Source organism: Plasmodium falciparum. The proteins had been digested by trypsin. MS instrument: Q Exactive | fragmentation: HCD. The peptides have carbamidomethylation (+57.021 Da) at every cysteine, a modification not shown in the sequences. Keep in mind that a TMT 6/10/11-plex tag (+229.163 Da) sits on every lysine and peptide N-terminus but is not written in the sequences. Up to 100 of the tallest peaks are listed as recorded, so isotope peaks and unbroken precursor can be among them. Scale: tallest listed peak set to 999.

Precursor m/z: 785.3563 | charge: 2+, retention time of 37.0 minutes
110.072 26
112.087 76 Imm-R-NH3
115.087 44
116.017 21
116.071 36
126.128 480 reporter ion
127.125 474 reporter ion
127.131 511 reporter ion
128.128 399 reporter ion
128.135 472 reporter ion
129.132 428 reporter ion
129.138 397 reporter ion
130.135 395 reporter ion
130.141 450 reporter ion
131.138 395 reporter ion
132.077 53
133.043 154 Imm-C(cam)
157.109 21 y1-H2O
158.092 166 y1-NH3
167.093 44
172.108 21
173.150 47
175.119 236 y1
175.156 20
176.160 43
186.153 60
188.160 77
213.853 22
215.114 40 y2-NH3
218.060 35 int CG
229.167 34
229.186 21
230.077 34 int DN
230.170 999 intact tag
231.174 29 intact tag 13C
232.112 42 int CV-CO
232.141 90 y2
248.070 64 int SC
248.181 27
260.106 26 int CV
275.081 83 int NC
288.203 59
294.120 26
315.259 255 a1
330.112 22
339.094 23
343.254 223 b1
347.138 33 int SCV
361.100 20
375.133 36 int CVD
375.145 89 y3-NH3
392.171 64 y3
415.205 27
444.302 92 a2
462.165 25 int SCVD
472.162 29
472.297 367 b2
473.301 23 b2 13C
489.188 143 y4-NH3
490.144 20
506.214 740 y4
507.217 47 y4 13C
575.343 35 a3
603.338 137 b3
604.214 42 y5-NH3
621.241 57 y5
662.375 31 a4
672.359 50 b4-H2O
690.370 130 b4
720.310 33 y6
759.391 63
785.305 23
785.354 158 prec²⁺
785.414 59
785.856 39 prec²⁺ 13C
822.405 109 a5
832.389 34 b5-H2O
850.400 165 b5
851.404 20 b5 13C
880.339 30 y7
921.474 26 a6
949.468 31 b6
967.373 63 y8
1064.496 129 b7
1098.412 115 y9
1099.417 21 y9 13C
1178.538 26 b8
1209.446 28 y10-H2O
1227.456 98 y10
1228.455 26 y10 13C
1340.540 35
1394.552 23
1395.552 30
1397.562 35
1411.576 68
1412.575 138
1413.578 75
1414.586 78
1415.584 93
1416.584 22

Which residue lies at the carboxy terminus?
It is arginine (R).

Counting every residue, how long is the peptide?
11 residues long.

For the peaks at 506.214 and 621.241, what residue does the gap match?
Observed 115.027, residue mass 115.027, matched to aspartate (D).

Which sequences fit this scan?
IEMSCVDNCGR
ID confidence: 99%

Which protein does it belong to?
Ubiquitin-conjugating enzyme E2, putative (PF3D7_0305700, O97241), residues 83 to 93.